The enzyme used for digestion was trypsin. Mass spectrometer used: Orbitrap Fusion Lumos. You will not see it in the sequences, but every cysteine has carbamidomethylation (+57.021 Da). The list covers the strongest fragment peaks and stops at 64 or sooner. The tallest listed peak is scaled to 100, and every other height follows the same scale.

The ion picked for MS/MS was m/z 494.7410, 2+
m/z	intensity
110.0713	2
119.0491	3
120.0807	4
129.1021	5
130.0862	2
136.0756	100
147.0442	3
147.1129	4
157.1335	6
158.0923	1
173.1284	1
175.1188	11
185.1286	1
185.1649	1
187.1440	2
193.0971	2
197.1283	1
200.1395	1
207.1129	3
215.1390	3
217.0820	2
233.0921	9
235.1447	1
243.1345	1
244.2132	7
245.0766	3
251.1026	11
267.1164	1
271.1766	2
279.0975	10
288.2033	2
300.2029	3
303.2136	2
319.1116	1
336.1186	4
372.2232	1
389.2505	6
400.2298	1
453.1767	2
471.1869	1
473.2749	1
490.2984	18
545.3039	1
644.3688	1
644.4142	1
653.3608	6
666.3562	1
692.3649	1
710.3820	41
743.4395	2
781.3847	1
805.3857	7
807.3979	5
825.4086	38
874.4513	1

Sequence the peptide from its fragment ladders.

A precursor at m/z 494.7410 with charge 2+ means a neutral mass of 987.467 Da.

y ladder as read from the C-terminus, with water plus a proton (19.018) as the base:
y1 175.1188: +156.1010 = R
y2 288.2033: +113.0845 = L/I
y3 389.2505: +101.0472 = T
y4 490.2984: +101.0479 = T
y5 653.3608: +163.0624 = Y
y6 710.3820: +57.0212 = G
y7 825.4086: +115.0266 = a mass that would fit D
From the final y ion to the whole peptide (MH+): 163.07 = Y

Reading from the N-terminal end, the b series starts at a proton (1.007):
b2 279.0975: +278.0902 = a gap that may be D + Y, or F + M, or M + M(+15.99) (this step gives no order)
b3 336.1186: +57.0211 = G

Together the steps give Y{115.0266}GYTTLR, with each open stretch written as its mass. Read L as L or I.

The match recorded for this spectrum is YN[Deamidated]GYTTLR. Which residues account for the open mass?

The gap of 115.0266 is N[Deamidated], calculated 115.027.
The peptide's calculated mass is 987.466 Da.

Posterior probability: 0.99
Annotation: 175.1188 y1; 288.2033 y2; 389.2505 y3; 490.2984 y4; 653.3608 y5; 710.3820 y6; 825.4086 y7; 279.0975 b2; 336.1186 b3; 158.0923 y1-NH3; 271.1766 y2-NH3; 372.2232 y3-NH3; 473.2749 y4-NH3; 807.3979 y7-H2O; 251.1026 a2; 187.1440 int TL-CO; 197.1283 int TL-H2O; 215.1390 int TL; 136.0756 Imm-Y